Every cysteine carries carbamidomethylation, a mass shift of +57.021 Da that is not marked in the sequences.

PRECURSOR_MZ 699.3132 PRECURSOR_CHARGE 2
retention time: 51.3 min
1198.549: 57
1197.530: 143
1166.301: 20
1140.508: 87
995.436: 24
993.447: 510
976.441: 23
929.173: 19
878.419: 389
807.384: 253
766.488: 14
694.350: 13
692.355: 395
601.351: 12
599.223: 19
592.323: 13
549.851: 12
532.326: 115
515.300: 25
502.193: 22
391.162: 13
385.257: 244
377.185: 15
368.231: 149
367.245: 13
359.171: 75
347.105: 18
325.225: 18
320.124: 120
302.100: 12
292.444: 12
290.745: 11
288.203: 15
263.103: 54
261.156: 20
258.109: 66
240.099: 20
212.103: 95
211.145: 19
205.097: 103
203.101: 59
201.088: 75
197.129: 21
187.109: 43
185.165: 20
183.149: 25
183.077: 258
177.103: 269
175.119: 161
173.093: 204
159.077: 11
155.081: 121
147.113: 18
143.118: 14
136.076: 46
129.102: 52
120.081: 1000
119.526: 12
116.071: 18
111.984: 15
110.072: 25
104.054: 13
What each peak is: 175.119 y1+ +R | 288.203 y2+ +L | 385.257 y3+ +P | 532.326 y4+ +F | 692.355 y5+ +C | 807.384 y6+ +D | 878.419 y7+ +A | 993.447 y8+ +D | 1140.508 y9+ +F | 1197.530 y10+ +G | 201.088 b2+ +EA | 258.109 b3+ +G | 367.245 y3-H2O+ | 368.231 y3-NH3+ | 515.300 y4-NH3+ | 183.077 b2-H2O+ | 240.099 b3-H2O+ | 502.193 b5-H2O+ | 173.093 a2+ | 177.103 int(GF-CO) | 183.149 int(PL-CO) | 205.097 int(GF) | 211.145 int(PL) | 263.103 int(FD) | 302.100 int(DAD) | 320.124 int(GFD) | 347.105 int(ADC) | 391.162 int(AGFD) | 120.081 imm F
Match: EAGFDADCFPLR
Chance of being right: 99%
Chemical formula: C61H88N16O20S | Calculated monoisotopic mass: 1396.6082 Da | Mass error: +2.6 ppm | Matched intensity: 83%

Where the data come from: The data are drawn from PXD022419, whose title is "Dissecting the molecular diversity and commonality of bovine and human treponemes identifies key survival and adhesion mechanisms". Sample conditions: organism: Treponema pedis; material: cell pellet. Cleavage enzyme: trypsin. Analysis was carried out on Q Exactive.